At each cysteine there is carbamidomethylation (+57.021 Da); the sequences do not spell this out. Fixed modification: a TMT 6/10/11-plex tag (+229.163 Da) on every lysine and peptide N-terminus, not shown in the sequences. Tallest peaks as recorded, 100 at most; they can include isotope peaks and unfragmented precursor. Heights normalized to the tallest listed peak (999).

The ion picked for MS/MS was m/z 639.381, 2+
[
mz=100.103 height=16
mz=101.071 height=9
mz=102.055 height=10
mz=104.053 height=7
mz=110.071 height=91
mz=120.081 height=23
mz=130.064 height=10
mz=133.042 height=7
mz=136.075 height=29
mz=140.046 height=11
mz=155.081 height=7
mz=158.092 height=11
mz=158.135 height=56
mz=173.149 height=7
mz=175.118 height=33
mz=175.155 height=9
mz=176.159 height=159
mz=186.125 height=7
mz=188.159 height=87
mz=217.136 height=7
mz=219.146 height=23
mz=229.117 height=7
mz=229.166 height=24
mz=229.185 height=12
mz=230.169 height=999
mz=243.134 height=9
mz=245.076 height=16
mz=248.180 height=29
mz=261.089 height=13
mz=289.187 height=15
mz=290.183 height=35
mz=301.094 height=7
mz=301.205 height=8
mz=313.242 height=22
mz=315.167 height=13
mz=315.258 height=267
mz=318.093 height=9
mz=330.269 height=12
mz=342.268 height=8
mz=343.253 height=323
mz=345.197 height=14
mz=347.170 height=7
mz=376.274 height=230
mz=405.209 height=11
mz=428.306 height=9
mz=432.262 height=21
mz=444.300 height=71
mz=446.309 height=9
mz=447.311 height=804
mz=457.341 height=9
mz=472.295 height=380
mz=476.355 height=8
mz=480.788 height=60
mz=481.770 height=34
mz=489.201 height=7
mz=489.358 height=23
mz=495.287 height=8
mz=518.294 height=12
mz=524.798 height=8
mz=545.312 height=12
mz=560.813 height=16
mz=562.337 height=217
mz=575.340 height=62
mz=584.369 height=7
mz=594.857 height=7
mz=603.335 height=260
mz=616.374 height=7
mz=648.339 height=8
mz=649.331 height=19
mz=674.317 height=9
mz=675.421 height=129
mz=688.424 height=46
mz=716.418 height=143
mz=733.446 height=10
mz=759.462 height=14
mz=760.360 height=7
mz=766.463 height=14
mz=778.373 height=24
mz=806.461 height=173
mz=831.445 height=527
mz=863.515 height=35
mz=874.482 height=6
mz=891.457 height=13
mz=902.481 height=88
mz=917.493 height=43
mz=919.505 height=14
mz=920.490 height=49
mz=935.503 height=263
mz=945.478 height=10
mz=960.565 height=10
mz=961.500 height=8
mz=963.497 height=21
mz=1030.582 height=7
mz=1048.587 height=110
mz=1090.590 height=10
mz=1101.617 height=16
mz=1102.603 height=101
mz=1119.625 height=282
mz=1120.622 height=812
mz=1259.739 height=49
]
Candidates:
  IEMIDAK | almost certain, 99%
Modifications: only the fixed ones
Molecular formula: C51[13C]8H102N10[15N]2O16S
Calculated mass: 1276.7467 Da
Share of listed intensity explained: 65%
Bonds covered: 6 of 6
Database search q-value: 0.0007
Protein match: Mitochondrial-processing peptidase subunit beta (NEMVEDRAFT_v1g168160, A7S9Y6)
Location: 438-444
Species: Nematostella vectensis
Observed mass: 1276.747 Da
Ions assigned:
102.06,immonium E
104.05,immonium M
229.12,internal ID
230.17,intact tag
261.09,internal EM
315.26,a1+
343.25,b1+
376.27,y1+
444.30,a2+
447.31,y2+
472.30,b2+
489.20,internal EMID
545.31,y3-NH3+
562.34,y3+
575.34,a3+
603.34,b3+
675.42,y4+
688.42,a4+
716.42,b4+
806.46,y5+
831.45,b5+
874.48,a6+
902.48,b6+
917.49,y6-H2O+
935.50,y6+

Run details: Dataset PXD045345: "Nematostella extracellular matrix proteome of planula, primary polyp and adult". Derived from Nematostella vectensis. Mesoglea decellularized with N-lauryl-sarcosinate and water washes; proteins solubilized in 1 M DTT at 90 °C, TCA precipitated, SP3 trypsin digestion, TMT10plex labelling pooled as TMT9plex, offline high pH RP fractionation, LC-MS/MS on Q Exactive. Experimental condition: material: decellularized mesoglea (extracellular matrix). Protease used: trypsin. Note that the instrument was Q Exactive.